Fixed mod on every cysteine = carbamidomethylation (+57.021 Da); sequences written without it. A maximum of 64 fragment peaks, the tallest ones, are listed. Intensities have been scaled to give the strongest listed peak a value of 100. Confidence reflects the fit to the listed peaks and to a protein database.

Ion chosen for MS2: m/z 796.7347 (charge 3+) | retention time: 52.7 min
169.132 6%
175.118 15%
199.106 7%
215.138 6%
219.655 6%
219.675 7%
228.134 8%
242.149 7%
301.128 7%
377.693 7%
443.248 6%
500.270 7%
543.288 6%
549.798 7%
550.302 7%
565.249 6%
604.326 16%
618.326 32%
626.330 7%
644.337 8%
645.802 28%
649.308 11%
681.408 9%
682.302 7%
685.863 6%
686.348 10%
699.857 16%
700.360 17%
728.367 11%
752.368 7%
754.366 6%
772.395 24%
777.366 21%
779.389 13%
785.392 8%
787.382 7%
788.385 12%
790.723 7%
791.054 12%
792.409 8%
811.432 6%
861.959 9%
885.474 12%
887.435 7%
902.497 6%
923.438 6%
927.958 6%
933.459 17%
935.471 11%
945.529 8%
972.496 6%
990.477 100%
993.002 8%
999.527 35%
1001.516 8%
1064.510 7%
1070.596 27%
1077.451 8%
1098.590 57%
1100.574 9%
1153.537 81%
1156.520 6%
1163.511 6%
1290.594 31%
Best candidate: SRDALTQINVHYGGVQNLCSR
Confidence: 99%
Modifications: only the fixed ones
Elemental formula: C99H162N34O33S
Calculated monoisotopic mass: 2387.1764 Da
Explained intensity: 73%
Bonds covered: 12 of 20
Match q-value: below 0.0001
Species: Homo sapiens
Measured neutral mass: 2387.182 Da
Order not fixed by the main ion series: S1-L5, G14-V15, N17-S20
Matched peaks: y1 = 175.118, y5 = 649.308, y6 = 777.366, y8 = 933.459, y9 = 990.477, y10 = 1153.537, y11 = 1290.594, y11 2+ = 645.802, y13 2+ = 752.368, y16 2+ = 923.438, b5 = 543.288, b6 = 644.337, b7 = 772.395, b8 = 885.474, b8 2+ = 443.248, b9 = 999.527, b9 2+ = 500.270, b10 = 1098.590, b10 2+ = 549.798, b11 2+ = 618.326, b12 2+ = 699.857, b13 2+ = 728.367, y19-NH3 2+ = 1064.510, b6-H2O = 626.330, b7-H2O 2+ = 377.693, a10 = 1070.596, precursor-H2O 3+ = 790.723, precursor-NH3 3+ = 791.054, internal LT = 215.138, internal IN = 228.134, internal QI = 242.149, internal HY = 301.128, b10 2+ iso1 = 550.302, b12 2+ iso1 = 700.360

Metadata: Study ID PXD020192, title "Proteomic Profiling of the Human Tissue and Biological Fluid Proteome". This sample is of Homo sapiens origin. Experimental condition: material: frontal cortex; clinical group: normal. Digest: trypsin. The instrument in this experiment was Q Exactive HF; ions were fragmented by HCD.